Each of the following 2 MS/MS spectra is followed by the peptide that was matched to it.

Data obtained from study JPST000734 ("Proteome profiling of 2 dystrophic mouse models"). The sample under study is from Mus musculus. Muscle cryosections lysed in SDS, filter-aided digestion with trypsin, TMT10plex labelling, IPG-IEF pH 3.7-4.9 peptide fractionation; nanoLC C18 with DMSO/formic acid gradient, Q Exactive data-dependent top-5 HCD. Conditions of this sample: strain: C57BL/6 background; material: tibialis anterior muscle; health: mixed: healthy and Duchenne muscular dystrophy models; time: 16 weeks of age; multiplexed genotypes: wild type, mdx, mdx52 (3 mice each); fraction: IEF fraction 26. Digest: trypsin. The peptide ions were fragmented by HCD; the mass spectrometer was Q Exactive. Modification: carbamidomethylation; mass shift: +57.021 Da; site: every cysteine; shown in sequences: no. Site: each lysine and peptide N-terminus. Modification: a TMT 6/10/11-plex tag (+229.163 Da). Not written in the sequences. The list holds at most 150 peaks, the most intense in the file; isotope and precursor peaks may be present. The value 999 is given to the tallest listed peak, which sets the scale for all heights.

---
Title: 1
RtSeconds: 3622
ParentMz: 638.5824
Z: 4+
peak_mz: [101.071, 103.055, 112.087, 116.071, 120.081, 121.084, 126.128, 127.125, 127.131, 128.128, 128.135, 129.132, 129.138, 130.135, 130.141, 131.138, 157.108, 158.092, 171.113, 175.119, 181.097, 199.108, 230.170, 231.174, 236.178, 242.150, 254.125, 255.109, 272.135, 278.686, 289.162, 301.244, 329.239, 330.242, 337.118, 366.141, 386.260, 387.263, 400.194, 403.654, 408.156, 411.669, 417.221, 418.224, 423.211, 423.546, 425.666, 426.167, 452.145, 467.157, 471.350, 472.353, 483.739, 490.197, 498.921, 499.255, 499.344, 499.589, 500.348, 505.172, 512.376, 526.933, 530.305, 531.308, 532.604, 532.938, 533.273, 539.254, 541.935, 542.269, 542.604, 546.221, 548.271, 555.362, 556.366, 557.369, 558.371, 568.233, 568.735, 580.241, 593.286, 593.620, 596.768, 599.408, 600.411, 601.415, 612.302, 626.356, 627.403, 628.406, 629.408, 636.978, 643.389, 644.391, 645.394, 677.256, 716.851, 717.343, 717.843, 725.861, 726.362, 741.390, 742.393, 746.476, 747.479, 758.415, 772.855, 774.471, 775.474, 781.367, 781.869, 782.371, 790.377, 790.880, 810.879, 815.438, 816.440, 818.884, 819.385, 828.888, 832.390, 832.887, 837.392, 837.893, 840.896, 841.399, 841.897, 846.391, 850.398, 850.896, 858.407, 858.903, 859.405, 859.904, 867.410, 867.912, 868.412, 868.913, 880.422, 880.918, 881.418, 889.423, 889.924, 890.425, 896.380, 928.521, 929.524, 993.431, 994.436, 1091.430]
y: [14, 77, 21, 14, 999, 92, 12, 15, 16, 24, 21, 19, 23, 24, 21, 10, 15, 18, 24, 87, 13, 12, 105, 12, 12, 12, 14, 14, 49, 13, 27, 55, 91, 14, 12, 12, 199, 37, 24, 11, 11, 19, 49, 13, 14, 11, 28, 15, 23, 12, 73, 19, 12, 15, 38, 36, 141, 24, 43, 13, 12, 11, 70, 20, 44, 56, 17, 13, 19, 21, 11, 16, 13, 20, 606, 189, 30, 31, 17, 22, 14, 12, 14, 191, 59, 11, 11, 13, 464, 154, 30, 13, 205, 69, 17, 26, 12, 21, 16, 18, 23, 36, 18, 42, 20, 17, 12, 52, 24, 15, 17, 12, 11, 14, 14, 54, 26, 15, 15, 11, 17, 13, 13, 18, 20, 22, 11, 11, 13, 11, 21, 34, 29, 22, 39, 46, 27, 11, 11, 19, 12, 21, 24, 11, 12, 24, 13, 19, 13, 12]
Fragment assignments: y1 +R (175.119); y2 +N (289.162); y3 +Q (417.221); y4 +L (530.305); y5 +L (643.389); y6 +D (758.415); y7 +G (815.438); y8 +I (928.521); y13++ (790.377); y14++ +T (840.896); y15++ +P (889.423); y19++++ (542.269); b1 +V (329.239); b2 +G (386.260); b3 +I (499.344); b4 +G (556.366); b5 +A (627.403); b6 +F (774.471); y1-H2O (157.108); y1-NH3 (158.092); y2-NH3 (272.135); y3-NH3 (400.194); y5-NH3 (626.356); y6-NH3 (741.390); y9-H2O++ (539.254); y10-NH3++ (596.768); y12-H2O++ (716.851); y12-NH3++ (717.343); y13-H2O++ (781.367); y14-NH3++ (832.390); y15-H2O++ (880.422); y15-NH3++ (880.918); a1 (301.244); a3 (471.350); a5 (599.408); a6 (746.476); int GI (171.113); int PT-H2O (181.097); int PT (199.108); int QI (242.150); int NE(+37.95)IG (452.145); Imm-Q (101.071); Imm-R-NH3 (112.087); Imm-F (120.081); cleaved tag (230.170); reporter (126.128); reporter (127.125); reporter (127.131); reporter (128.128); reporter (128.135); reporter (129.132); reporter (129.138); reporter (130.135); reporter (130.141); reporter (131.138); Imm-F isotope (121.084); cleaved tag isotope (231.174); b1 isotope (330.242); b2 isotope (387.263); y3 isotope (418.224); a3 isotope (472.353); b3 isotope (500.348); y4 isotope (531.308); b4 isotope (557.369); b4 2nd isotope (558.371); a5 isotope (600.411); a5 2nd isotope (601.415); b5 isotope (628.406); b5 2nd isotope (629.408); y5 isotope (644.391); y5 2nd isotope (645.394); y12-NH3++ isotope (717.843); y6-NH3 isotope (742.393); a6 isotope (747.479); b6 isotope (775.474); y13-H2O++ isotope (781.869); y13-H2O++ 2nd isotope (782.371); y13++ isotope (790.880); y7 isotope (816.440); y14-NH3++ isotope (832.887); y14++ isotope (841.399); y14++ 2nd isotope (841.897); y15-NH3++ isotope (881.418); y15++ isotope (889.924); y15++ 2nd isotope (890.425); y8 isotope (929.524)
Plausible peptides:
1. VGIGAFPTEQINEIGDLLQNR + a calcium ion in place of two protons (+37.947 Da) (site open) - 90%

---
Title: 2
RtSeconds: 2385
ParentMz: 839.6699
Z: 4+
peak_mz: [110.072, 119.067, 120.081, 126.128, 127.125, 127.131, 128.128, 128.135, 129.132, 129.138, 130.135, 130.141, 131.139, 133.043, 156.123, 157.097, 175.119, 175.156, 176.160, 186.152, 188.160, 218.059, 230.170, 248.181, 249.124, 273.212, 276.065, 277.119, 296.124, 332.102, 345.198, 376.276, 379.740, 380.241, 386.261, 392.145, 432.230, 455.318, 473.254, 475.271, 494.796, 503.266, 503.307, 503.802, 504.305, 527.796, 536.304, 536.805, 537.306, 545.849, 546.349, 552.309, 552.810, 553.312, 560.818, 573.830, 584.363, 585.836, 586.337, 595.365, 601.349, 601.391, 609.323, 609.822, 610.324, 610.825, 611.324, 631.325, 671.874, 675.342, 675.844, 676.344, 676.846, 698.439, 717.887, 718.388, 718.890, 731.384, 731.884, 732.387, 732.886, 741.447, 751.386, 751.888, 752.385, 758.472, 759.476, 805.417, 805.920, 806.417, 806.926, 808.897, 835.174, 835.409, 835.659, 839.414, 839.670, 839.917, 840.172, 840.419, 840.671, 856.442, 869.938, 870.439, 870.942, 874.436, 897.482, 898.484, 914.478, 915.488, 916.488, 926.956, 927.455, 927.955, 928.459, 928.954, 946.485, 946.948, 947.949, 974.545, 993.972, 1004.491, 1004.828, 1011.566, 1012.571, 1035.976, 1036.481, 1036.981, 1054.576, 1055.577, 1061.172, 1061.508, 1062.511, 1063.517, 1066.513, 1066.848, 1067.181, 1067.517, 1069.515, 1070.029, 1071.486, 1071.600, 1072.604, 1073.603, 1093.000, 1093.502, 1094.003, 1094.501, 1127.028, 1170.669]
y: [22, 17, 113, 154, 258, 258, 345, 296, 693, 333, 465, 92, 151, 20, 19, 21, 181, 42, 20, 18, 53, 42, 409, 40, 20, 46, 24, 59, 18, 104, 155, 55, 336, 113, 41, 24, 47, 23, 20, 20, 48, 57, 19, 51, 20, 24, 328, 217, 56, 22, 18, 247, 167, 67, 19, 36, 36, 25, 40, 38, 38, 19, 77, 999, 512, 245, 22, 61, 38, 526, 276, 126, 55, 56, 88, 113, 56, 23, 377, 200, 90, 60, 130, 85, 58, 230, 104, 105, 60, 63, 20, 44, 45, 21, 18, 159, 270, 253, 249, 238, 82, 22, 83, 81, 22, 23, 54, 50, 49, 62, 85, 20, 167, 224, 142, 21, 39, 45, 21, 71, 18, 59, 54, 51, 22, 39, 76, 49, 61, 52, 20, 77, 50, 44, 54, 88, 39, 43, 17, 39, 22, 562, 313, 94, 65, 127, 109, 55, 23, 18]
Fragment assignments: y1 +R (175.119); y4 +PKE (758.472); y4++ (379.740); y6 +SE (974.545); y7 +P (1071.600); y7++ (536.304); y8 +V (1170.669); y8++ (585.836); y11++ +CGN (751.386); y12++ +D (808.897); y14++ +FE (946.948); b1 +D (345.198); b2 +S (432.230); b3 +A (503.266); b4 +Q (631.325); b5++ +K (494.796); b6++ +D (552.309); b7++ +D (609.822); b8++ +M (675.342); b9++ +I (731.884); b10++ +F (805.417); b11++ +E (869.938); b12++ +D (927.455); b14++ +CG (1035.976); b15++ +N (1093.000); y4-NH3 (741.447); y7-NH3 (1054.576); a3 (475.271); parent++++ (839.414); int CG (218.059); int FE-CO (249.124); int DC (276.065); int FE (277.119); int CGN (332.102); int FED (392.145); int PK (455.318); int EPK (584.363); int QKD (601.349); int PSEPKE (897.482); Imm-F (120.081); Imm-C(cam) (133.043); cleaved tag (230.170); reporter (126.128); reporter (127.125); reporter (127.131); reporter (128.128); reporter (128.135); reporter (129.132); reporter (129.138); reporter (130.135); reporter (130.141); reporter (131.139); y4++ isotope (380.241); y7++ isotope (536.805); y7++ 2nd isotope (537.306); b6++ isotope (552.810); b6++ 2nd isotope (553.312); y8++ isotope (586.337); b7++ isotope (610.324); b7++ 2nd isotope (610.825); b7++ 3rd isotope (611.324); b8++ isotope (675.844); b8++ 2nd isotope (676.344); b8++ 3rd isotope (676.846); b9++ isotope (732.387); b9++ 2nd isotope (732.886); y11++ isotope (751.888); y11++ 2nd isotope (752.385); y4 isotope (759.476); b10++ isotope (805.920); b10++ 2nd isotope (806.417); b10++ 3rd isotope (806.926); parent++++ isotope (839.670); parent++++ 2nd isotope (839.917); parent++++ 3rd isotope (840.172); b11++ isotope (870.439); b11++ 2nd isotope (870.942); int PSEPKE isotope (898.484); b12++ isotope (927.955); b12++ 2nd isotope (928.459); b12++ 3rd isotope (928.954); b14++ isotope (1036.481); b14++ 2nd isotope (1036.981); y7-NH3 isotope (1055.577); y7 isotope (1072.604); y7 2nd isotope (1073.603); b15++ isotope (1093.502); b15++ 2nd isotope (1094.003); b15++ 3rd isotope (1094.501)
Plausible peptides:
1. DSAQKDDMIFEDCGNVPSEPKER selected as M+1 - 99%
Mods: only the fixed ones